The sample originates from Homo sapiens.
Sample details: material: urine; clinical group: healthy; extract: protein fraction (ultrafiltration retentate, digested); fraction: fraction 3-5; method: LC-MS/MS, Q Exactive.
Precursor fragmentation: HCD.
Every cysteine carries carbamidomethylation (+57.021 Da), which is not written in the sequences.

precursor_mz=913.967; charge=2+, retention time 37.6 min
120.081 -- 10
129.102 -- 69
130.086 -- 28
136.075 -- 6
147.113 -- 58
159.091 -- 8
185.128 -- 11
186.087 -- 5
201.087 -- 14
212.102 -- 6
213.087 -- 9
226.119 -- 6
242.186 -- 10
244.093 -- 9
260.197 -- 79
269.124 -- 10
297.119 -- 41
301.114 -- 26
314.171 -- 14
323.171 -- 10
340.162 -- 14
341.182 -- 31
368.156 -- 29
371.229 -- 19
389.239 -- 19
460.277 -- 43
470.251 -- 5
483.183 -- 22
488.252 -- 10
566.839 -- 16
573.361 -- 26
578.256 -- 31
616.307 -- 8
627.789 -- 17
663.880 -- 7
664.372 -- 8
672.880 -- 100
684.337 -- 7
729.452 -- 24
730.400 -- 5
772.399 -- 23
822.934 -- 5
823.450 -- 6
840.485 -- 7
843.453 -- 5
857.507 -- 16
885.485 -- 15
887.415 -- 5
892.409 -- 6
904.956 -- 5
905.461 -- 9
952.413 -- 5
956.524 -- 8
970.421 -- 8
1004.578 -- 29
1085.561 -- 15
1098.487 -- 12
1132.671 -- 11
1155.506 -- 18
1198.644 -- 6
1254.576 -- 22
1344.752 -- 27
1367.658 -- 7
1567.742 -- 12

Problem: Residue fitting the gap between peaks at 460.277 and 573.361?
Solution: The gap comes to 113.084. The residue that fits is leucine or isoleucine (L/I), residue mass 113.084.

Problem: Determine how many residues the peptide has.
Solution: Its length is 18 residues.

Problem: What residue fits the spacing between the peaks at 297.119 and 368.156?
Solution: Peak-to-peak difference 71.037; matches alanine (A), residue mass 71.037.

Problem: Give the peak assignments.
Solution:
147.113: y1
260.197: y2
389.239: y3
460.277: y4
573.361: y5
729.452: y7
857.507: y8
1004.578: y9
1132.671: y10
566.839: y10(2+)
1344.752: y12
672.880: y12(2+)
730.400: y13(2+)
822.934: y16(2+)
297.119: b4
368.156: b5
483.183: b6
970.421: b10
1098.487: b11
1155.506: b12
578.256: b12(2+)
1254.576: b13
627.789: b13(2+)
1367.658: b14
684.337: b14(2+)
1567.742: b16
129.102: y1-H2O
130.086: y1-NH3
242.186: y2-H2O
371.229: y3-H2O
840.485: y8-NH3
663.880: y12-H2O(2+)
664.372: y12-NH3(2+)
952.413: b10-H2O
212.102: a3
269.124: a4
340.162: a5
904.956: p-H2O(2+)
905.461: p-NH3(2+)
185.128: int(IA)
186.087: int(QG)
201.087: int(AE)
213.087: int(DP)
244.093: int(GAD)
301.114: int(GGAD)
314.171: int(IAE)
341.182: int(PDK)
488.252: int(PDKF)
616.307: int(PDKFQ)
120.081: F immonium

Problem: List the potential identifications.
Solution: (pyro)-QAGGADPDKFQGVIAELK 0.99

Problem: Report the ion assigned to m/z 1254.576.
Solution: The peak at m/z 1254.576 belongs to b13, i.e. the first 13 residues (QAGGADPDKFQGV), charge 1+.

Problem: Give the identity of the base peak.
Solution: m/z 672.880 is y12(2+): the last 12 residues (PDKFQGVIAELK), charge 2+.

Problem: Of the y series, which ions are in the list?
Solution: y1, y2, y3, y4, y5, y7, y8, y9, y10, y12, y13 and y16.

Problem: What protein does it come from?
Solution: Collagen alpha-1(XVIII) chain (COL18A1, P39060), residues 622 to 639.